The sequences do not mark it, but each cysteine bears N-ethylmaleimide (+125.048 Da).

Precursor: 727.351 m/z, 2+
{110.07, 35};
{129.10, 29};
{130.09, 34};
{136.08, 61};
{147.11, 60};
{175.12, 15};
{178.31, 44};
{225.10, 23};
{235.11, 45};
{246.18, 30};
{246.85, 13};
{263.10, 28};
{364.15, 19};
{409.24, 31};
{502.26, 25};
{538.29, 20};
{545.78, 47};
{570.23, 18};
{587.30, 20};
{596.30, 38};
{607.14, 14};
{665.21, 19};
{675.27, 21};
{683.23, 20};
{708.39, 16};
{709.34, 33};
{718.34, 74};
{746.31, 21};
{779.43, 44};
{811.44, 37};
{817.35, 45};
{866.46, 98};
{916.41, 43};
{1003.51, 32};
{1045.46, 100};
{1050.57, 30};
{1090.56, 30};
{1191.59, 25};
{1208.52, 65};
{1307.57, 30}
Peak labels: y1 = 147.11; y2 = 246.18; y3 = 409.24; y4 = 538.29; y6 = 708.39; y7 = 779.43; y8 = 866.46; y9 = 1003.51; y9 2+ = 502.26; y10 = 1090.56; y10 2+ = 545.78; y11 = 1191.59; y11 2+ = 596.30; b2 = 263.10; b3 = 364.15; b6 = 675.27; b7 = 746.31; b8 = 817.35; b9 = 916.41; b10 = 1045.46; b11 = 1208.52; b12 = 1307.57; y1-H2O = 129.10; y1-NH3 = 130.09; y11-H2O 2+ = 587.30; b5-H2O = 570.23; a2 = 235.11; parent-H2O 2+ = 718.34; internal SH = 225.10; imm. H = 110.07; imm. Y = 136.08
Leading candidate: N[+0.9840]FTSHSAAVEYVK [99%]
Modifications: deamidation on N1
Theoretical neutral mass: 1452.6885 Da
Share of listed intensity explained: 84%
Backbone bonds with an ion: 11 of 12
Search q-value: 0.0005

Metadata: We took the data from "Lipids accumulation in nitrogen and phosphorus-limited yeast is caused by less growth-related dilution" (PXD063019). Species listed for the study: Yarrowia lipolytica and Rhodotorula toruloides. The sample: strain: IFO0880; material: cells; method: label-free data-dependent acquisition, Orbitrap Fusion Lumos. Proteins were digested with trypsin. Fragmented using HCD.